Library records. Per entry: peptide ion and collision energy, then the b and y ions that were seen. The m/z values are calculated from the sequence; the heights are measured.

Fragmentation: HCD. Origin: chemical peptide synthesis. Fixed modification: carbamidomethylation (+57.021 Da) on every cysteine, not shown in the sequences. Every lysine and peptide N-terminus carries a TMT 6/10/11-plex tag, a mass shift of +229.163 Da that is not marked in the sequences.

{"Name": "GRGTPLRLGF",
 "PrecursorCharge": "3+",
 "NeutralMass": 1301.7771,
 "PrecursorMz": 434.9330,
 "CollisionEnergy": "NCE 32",
 "masses": [166.086,222.150,223.108,250.661,287.192,301.185,351.719,406.253,484.304,492.293,605.377,702.430,803.477,860.499],
 "heights": [35,17,22,4,22,17,30,17,4,13,39,100,9,22],
 "annotation": ["y1","b2++","y2","b3++","b1","b4++","y6++","b6++","b7++","y4","y5","y6","y7","y8"]}

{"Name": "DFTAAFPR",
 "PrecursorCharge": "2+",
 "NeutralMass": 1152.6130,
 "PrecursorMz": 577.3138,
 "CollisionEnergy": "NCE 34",
 "masses": [175.119,272.172,345.197,419.240,490.277,492.266,561.314,593.313,662.362,664.350,735.387,809.430,882.456,979.509],
 "heights": [7,8,100,2,2,3,3,3,4,9,24,75,21,2],
 "annotation": ["y1","y2","b1","y3","y4","b2","y5","b3","y6","b4","b5","y7","b6","b7"]}

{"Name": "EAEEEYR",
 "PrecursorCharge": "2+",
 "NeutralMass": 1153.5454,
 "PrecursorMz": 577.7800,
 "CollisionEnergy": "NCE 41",
 "masses": [175.119,338.182,359.213,430.250,467.225,559.292,596.267,688.335,796.347,817.378],
 "heights": [86,100,32,22,21,61,20,79,31,54],
 "annotation": ["y1","y2","b1","b2","y3","b3","y4","b4","y6","b5"]}

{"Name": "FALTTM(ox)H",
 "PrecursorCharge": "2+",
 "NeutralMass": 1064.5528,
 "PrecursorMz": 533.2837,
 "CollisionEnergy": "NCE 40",
 "masses": [156.077,303.112,377.239,404.160,448.276,561.360,662.407,763.455],
 "heights": [100,6,13,2,35,40,30,33],
 "annotation": ["y1","y2","b1","y3","b2","b3","b4","b5"]}

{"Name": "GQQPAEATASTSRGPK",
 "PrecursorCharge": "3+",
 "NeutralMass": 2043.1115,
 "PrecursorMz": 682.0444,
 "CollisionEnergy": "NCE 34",
 "masses": [237.168,287.192,343.729,376.276,387.245,415.250,437.769,473.328,516.804,530.350,543.309,567.327,602.846,667.367,702.886,711.399,751.412,757.892,786.402,815.442,840.441,879.471,911.478,961.563,1501.817],
 "heights": [2,11,7,9,10,32,4,19,7,47,76,8,55,87,5,11,100,33,4,17,26,6,8,4,4],
 "annotation": ["y2++","b1","y4++","y1","y5++","b2","y6++","y2","y8++","y3","b3","y9++","y10++","y11++","y12++","b5","y13++","b13++","b14++","y14++","b6","y15++","b7","y7","y13"]}

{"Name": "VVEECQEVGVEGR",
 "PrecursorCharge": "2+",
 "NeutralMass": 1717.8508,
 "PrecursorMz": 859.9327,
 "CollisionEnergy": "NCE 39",
 "masses": [175.119,232.140,329.239,361.183,428.307,460.251,517.273,557.350,616.341,686.392,745.384,846.423,873.442,974.481,1033.473,1103.524,1162.516,1202.592,1259.614,1291.558,1358.682,1390.627,1487.725],
 "heights": [31,79,100,12,43,6,20,41,36,37,8,18,6,16,18,25,15,5,8,13,3,24,1],
 "annotation": ["y1","y2","b1","y3","b2","y4","y5","b3","y6","b4","y7","b5","y8","b6","y9","b7","y10","b8","b9","y11","b10","y12","b11"]}

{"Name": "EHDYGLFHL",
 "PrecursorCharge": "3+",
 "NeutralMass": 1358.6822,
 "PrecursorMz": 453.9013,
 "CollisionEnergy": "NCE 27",
 "masses": [132.102,248.639,269.161,306.153,359.213,375.203,387.685,416.195,472.737,496.272,501.246,529.313,546.272,586.335,611.299,614.801,749.398,774.362,831.383,864.425,944.468,1091.536],
 "heights": [5,58,38,100,19,3,20,85,57,23,2,5,16,40,28,5,15,1,8,8,11,5],
 "annotation": ["y1","b2++","y2","b3++","b1","y6++","b4++","b5++","b6++","b2","y8++","y4","b7++","y5","b3","b8++","y6","b4","b5","y7","b6","b7"]}